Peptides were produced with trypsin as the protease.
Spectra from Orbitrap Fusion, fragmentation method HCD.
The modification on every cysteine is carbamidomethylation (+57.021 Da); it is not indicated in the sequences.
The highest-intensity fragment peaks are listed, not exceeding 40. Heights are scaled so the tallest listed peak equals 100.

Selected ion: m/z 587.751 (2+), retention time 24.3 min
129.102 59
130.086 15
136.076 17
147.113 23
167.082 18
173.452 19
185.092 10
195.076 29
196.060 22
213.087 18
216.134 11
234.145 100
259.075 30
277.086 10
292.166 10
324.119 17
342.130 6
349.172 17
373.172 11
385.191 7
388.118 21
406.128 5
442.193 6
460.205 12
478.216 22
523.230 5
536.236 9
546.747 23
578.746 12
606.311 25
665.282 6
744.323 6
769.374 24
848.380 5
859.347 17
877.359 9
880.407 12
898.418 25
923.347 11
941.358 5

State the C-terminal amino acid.
The residue is lysine (K).

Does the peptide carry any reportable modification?
Yes, the peptide has oxidation on M2.

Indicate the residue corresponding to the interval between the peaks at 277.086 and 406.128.
A residue mass of 129.043, that of glutamate (E), matches the observed gap of 129.042.

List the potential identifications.
  EM(ox)EYKEDSK	0.99

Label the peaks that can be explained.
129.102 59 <y1-H2O>
130.086 15 <y1-NH3>
136.076 17 <immonium Y>
147.113 23 <y1>
167.082 18 <n/a>
173.452 19 <n/a>
185.092 10 <n/a>
195.076 29 <n/a>
196.060 22 <n/a>
213.087 18 <b2-CH4SO>
216.134 11 <y2-H2O>
234.145 100 <y2>
259.075 30 <b2-H2O>
277.086 10 <b2>
292.166 10 <int. YK>
324.119 17 <n/a>
342.130 6 <b3-CH4SO>
349.172 17 <y3>
373.172 11 <int. KED>
385.191 7 <y6^2+>
388.118 21 <b3-H2O>
406.128 5 <b3>
442.193 6 <n/a>
460.205 12 <y4-H2O>
478.216 22 <y4>
523.230 5 <y8^2+>
536.236 9 <int. YKED>
546.747 23 <n/a>
578.746 12 <precursor-H2O^2+>
606.311 25 <y5>
665.282 6 <n/a>
744.323 6 <n/a>
769.374 24 <y6>
848.380 5 <n/a>
859.347 17 <n/a>
877.359 9 <b7-CH4SO>
880.407 12 <y7-H2O>
898.418 25 <y7>
923.347 11 <b7-H2O>
941.358 5 <b7>

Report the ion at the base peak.
The peak at m/z 234.145 belongs to y2, i.e. the last 2 residues (SK), charge 1+.